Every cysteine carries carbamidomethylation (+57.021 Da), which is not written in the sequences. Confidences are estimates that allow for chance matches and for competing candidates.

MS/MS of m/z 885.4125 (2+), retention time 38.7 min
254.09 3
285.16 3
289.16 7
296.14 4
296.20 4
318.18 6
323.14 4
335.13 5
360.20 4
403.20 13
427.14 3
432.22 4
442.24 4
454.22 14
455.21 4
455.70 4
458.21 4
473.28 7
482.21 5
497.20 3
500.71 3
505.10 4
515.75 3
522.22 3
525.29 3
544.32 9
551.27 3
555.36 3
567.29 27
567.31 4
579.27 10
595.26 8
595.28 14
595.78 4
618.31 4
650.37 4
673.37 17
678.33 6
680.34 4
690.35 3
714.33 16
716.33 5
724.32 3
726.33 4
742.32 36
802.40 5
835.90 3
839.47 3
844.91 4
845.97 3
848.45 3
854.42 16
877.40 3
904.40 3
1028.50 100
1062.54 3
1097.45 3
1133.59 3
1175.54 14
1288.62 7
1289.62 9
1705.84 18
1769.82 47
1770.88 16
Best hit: GGYGFLM(+15.99)PEEEALANR
Posterior probability: 0.99
Elemental formula: C77H116N20O26S | Theoretical neutral mass: 1768.8090 Da | Share of listed intensity explained: 61% | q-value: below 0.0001 | Observed mass: 1768.810 Da
What each peak is: 289.16: y2, 335.13: b4, 360.20: y3, 473.28: y4, 482.21: b5, 544.32: y5, 567.29: a6, 579.27: y10-H2O^2+, 595.28: b6, 673.37: y6, 678.33: b7-CH4SO, 714.33: a7, 724.32: b7-H2O, 742.32: b7, 802.40: y7, 1028.50: y9, 1097.45: b10, 1175.54: y10, 1288.62: y11, 1289.62: y11 M+1, 1769.82: precursor

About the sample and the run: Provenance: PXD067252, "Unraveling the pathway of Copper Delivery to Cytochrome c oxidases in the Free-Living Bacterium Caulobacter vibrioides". The biological source of the sample is Caulobacter vibrioides NA1000. Recorded for this sample: strain: NA1000; material: whole cells. The proteins were cleaved with trypsin. Data were collected on timsTOF Pro.